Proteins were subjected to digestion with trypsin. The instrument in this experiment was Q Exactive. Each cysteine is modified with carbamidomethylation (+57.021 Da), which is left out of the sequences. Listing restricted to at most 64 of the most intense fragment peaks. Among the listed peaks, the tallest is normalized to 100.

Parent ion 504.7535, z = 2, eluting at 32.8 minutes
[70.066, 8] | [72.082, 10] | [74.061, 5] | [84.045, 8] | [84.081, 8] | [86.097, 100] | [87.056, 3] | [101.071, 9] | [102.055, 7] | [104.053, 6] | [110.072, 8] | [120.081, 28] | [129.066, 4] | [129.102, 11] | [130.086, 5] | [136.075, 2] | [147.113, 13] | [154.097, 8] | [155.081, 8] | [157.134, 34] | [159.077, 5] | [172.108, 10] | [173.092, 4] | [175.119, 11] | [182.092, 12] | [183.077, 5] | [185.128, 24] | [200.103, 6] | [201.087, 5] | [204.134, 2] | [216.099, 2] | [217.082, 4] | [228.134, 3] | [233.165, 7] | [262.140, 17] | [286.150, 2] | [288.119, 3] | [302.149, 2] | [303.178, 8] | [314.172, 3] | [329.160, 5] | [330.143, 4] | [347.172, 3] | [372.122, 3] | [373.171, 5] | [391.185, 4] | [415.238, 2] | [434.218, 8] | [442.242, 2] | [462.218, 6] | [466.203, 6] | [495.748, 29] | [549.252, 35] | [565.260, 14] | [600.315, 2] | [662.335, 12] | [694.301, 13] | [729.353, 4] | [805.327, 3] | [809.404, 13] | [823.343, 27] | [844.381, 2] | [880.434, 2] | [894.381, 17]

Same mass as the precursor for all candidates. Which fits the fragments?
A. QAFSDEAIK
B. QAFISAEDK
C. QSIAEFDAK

Option B: QAFISAEDK.

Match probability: 0.99
Peak annotations: 84.045 (E-H2O immonium), 84.081 (K-NH3 immonium), 86.097 (L/I immonium), 101.071 (a1), 102.055 (E immonium), 120.081 (F immonium), 129.102 (y1-H2O), 130.086 (y1-NH3), 147.113 (y1), 159.077 (internal SA), 172.108 (a2), 173.092 (internal AE-CO), 182.092 (b2-H2O), 183.077 (b2-NH3), 200.103 (b2), 201.087 (internal AE), 262.140 (y2), 288.119 (internal SAE), 329.160 (b3-H2O), 330.143 (b3-NH3), 347.172 (b3), 373.171 (y3-H2O), 391.185 (y3), 442.242 (b4-H2O), 462.218 (y4), 495.748 (prec-H2O 2+), 549.252 (y5), 600.315 (b6-H2O), 662.335 (y6), 729.353 (b7-H2O), 809.404 (y7), 844.381 (b8-H2O), 880.434 (y8)
Probably co-isolated: LAEEMMQR, 2+, precursor 504.24. Ions: 175.119 (y1), 185.128 (b2), 303.178 (y2), 314.172 (b3), 434.218 (y3), 565.260 (y4), 694.301 (y5), 823.343 (y6), 894.381 (y7)